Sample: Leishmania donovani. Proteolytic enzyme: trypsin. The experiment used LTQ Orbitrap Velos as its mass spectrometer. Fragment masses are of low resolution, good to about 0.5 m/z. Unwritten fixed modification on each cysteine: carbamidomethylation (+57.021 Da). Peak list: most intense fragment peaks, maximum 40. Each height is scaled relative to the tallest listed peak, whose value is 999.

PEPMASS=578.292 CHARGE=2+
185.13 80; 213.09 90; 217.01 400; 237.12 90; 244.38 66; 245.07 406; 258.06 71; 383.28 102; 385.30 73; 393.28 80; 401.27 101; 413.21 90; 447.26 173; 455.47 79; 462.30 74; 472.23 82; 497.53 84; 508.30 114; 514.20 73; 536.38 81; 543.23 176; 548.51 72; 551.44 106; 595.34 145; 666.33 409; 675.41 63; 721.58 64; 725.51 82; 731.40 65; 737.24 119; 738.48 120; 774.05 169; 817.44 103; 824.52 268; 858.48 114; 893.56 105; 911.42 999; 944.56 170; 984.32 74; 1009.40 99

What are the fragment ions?
393.28 y3; 508.30 y4; 595.34 y5; 666.33 y6; 737.24 y7; 824.52 y8; 413.21 y8^2; 911.42 y9; 245.07 b2; 1009.40 b10; 447.26 y9-H2O^2; 401.27 b4-H2O; 472.23 b5-H2O; 543.23 b6-H2O; 217.01 a2; 462.30 a5

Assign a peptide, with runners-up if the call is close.
MLSSAASDFVK
Estimated probability: 99%
Could also be: nothing close

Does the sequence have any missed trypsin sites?
None were missed.

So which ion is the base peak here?
Ion: y9. m/z: 911.42. Corresponds to the last 9 residues (SSAASDFVK), charge 1+.